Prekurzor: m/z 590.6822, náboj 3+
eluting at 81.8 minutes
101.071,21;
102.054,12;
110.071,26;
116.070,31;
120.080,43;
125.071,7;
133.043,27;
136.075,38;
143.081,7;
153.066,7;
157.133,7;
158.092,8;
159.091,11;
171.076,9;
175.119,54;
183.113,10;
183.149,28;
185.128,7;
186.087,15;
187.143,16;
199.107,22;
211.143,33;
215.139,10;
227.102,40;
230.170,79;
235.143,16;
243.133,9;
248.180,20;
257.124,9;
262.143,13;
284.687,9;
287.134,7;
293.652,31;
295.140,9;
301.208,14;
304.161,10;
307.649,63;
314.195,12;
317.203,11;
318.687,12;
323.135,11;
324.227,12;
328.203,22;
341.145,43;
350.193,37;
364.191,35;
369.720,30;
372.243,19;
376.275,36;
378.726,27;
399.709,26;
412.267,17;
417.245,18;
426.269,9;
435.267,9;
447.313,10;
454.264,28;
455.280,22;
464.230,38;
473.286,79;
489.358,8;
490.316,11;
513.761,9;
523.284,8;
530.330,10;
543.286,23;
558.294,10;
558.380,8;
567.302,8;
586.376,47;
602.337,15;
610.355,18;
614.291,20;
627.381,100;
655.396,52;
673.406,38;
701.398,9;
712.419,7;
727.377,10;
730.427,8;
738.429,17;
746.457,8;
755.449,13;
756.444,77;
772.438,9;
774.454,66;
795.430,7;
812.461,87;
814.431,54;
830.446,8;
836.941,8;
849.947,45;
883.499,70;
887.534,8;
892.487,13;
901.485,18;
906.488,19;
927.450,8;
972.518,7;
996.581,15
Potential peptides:
1) [+229.1629]-AATLSTLAGQPLLER (0.99)
Elemental formula: C75[13C]4H137N20[15N]O24
Precursor mass error: -0.1 ppm
Bond coverage: 13 of 14
Measured neutral mass: 1769.025 Da
Annotated peaks: 101.071 = immonium Q; 102.054 = immonium E; 158.092 = y1-NH3; 175.119 = y1; 230.170 = whole tag; 257.124 = AGQ internal; 287.134 = y2-NH3; 301.208 = b1; 304.161 = y2; 314.195 = y5 2+; 324.227 = PLL internal; 372.243 = b2; 417.245 = y3; 455.280 = b3-H2O; 473.286 = b3; 530.330 = y4; 558.380 = a4; 586.376 = b4; 610.355 = y5-NH3; 627.381 = y5; 655.396 = b5-H2O; 673.406 = b5; 746.457 = a6; 756.444 = b6-H2O; 774.454 = b6; 795.430 = y7-NH3; 812.461 = y7; 883.499 = y8; 887.534 = b7; 996.581 = y9

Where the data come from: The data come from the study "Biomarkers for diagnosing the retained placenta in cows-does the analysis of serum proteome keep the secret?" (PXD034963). The sample was sourced from Bos taurus. Enzyme: trypsin. MS/MS acquired on Q Exactive.